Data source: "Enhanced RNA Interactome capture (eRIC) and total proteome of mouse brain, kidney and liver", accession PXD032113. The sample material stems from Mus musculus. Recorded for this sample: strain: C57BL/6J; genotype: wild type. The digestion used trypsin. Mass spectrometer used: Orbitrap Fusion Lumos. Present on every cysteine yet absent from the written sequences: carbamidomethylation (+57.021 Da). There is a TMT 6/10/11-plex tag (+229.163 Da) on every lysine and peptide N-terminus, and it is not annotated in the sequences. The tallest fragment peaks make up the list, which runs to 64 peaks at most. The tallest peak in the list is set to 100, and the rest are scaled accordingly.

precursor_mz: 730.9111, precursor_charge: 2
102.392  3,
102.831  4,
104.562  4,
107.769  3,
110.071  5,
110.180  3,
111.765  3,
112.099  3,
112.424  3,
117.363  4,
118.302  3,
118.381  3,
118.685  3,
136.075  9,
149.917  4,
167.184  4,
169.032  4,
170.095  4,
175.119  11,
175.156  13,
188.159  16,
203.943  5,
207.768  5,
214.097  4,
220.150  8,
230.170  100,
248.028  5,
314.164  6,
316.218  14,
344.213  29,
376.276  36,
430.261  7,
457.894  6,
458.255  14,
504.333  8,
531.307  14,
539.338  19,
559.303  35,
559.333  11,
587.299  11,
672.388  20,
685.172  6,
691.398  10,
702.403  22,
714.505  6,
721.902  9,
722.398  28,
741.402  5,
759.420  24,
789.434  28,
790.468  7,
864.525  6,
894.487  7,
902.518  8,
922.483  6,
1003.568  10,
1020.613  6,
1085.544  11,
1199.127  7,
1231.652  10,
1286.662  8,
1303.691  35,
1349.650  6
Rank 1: NNTLSYYK
Chance of being right: 99%
PTMs: only the fixed ones
Precursor error: -0.0 ppm
Explained intensity: 62%
Bonds covered: 7 of 7
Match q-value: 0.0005
Source protein: Ceramide transfer protein (Cert1, Q9EQG9)
Protein's organism: Mus musculus
Precursor neutral mass: 1459.808 Da
Labelled peaks: 376.276 = y_1, 539.338 = y_2, 702.403 = y_3, 789.434 = y_4, 902.518 = y_5, 1003.568 = y_6, 344.213 = b_1, 458.255 = b_2, 559.303 = b_3, 672.388 = b_4, 759.420 = b_5, 922.483 = b_6, 1085.544 = b_7, 741.402 = b_5-H2O, 316.218 = a_1, 430.261 = a_2, 531.307 = a_3, 894.487 = a_6, 721.902 = parent-H2O++, 722.398 = parent-NH3++, 136.075 = immonium Y, 230.170 = intact tag